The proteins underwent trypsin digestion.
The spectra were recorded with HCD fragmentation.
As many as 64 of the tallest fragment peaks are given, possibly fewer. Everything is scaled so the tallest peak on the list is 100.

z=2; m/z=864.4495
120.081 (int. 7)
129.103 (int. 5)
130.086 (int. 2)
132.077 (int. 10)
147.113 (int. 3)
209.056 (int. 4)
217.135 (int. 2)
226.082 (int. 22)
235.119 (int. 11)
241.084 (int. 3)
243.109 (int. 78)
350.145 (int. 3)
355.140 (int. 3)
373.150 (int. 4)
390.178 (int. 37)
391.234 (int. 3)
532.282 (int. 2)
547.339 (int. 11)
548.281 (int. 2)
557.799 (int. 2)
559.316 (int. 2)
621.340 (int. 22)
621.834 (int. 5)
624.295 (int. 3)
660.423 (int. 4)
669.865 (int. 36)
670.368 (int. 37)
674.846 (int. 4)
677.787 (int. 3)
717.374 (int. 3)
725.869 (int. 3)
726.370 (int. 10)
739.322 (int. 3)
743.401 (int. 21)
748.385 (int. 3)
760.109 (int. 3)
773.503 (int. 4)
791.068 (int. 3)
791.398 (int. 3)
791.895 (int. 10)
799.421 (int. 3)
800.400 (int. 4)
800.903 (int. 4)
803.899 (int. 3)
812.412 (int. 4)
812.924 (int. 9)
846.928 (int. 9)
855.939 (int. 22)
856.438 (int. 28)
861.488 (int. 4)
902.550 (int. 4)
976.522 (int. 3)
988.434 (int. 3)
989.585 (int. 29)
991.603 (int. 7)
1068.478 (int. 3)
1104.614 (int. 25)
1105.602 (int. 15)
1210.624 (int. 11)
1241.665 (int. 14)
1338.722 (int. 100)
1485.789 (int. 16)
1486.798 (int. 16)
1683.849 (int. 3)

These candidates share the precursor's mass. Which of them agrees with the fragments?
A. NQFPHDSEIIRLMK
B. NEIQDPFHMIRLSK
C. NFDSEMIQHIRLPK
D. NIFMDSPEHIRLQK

The answer is A, NQFPHDSEIIRLMK.

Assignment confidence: near certain
Peaks accounted for: imm F (120.081) | y1-H2O (129.103) | y1-NH3 (130.086) | y1 (147.113) | b2-NH3 (226.082) | int PH (235.119) | b2 (243.109) | int PHD (350.145) | b3-NH3 (373.150) | b3 (390.178) | y3 (391.234) | y4 (547.339) | y10++ (621.340) | b5 (624.295) | y5 (660.423) | y11++ (669.865) | y11++ iso1 (670.368) | b12-NH3++ (717.374) | b12++ (725.869) | b6 (739.322) | y12++ (743.401) | y6 (773.503) | b13++ (791.398) | parent-NH3++ (855.939) | parent-NH3++ iso1 (856.438) | y7 (902.550) | y8 (989.585) | b9 (1068.478) | y9 (1104.614) | y10 (1241.665) | y11 (1338.722) | y12 (1485.789) | y12 iso1 (1486.798)